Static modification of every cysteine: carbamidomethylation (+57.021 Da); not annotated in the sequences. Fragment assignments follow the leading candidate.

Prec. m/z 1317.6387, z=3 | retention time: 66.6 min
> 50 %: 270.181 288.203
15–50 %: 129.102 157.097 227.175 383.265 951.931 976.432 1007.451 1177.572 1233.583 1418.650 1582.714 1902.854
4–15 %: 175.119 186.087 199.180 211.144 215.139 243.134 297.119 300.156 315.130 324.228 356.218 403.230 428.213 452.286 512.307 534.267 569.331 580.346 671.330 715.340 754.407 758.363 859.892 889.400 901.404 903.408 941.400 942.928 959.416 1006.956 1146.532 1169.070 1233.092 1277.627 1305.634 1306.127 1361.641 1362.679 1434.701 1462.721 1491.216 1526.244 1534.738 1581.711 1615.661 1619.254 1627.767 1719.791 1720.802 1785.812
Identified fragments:
- 129.102: a1
- 157.097: b1
- 175.119: y1
- 186.087: int GQ
- 199.180: int LL-28
- 211.144: int PL
- 215.139: int LE-28
- 227.175: int LL
- 243.134: int LE
- 270.181: b2
- 288.203: y2
- 297.119: int EGQ-18
- 300.156: int LEG
- 315.130: int EGQ
- 324.228: int PLL
- 356.218: int LLE
- 383.265: b3
- 403.230: y3
- 428.213: int LEGQ
- 452.286: int QPLL
- 512.307: b4
- 534.267: y4
- 569.331: b5
- 671.330: y5
- 754.407: b7
- 758.363: y6
- 859.892: y15^2
- 889.400: y7
- 903.408: y16^2
- 942.928: y17-18^2
- 951.931: y17^2
- 959.416: y8-17
- 976.432: y8
- 1006.956: y18-18^2
- 1007.451: y18-17^2
- 1146.532: y10
- 1169.070: y21-17^2
- 1177.572: y21^2
- 1233.092: y22-17^2
- 1233.583: y11
- 1305.634: y24^2
- 1306.127: y24^2 isotope
- 1361.641: y12
- 1418.650: y13
- 1462.721: y28^2
- 1491.216: y29^2
- 1534.738: y30^2
- 1581.711: y14
- 1582.714: y14 isotope
- 1619.254: y32-17^2
- 1627.767: y32^2
- 1902.854: y17
Candidate: (carb)-LLLEGQGESGGGSLGAQPLLQPSHYGQSGISMSHMDLR
Probability: 99%
Lower-ranked matches: none close
Elemental formula: C167H268N50O57S2
Monoisotopic mass: 3949.9051 Da
Explained intensity: 92%
Bond coverage: 28 of 37
Stretches of unproven order: G11-L14, G15-Q17, P18-Q21, G29-I30

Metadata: The origin of the sample is Homo sapiens. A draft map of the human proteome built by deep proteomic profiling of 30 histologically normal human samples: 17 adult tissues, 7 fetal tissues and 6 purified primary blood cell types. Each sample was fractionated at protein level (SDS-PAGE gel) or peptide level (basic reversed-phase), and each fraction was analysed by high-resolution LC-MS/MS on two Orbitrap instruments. Experimental condition: clinical group: histologically normal; time: adult; material: CD4+ T cells; extract: basic reversed-phase peptide fractionation; method: basic reversed-phase fractionation, LTQ Orbitrap Elite; fraction: 14. The digesting enzyme was trypsin. Fragmentation = HCD.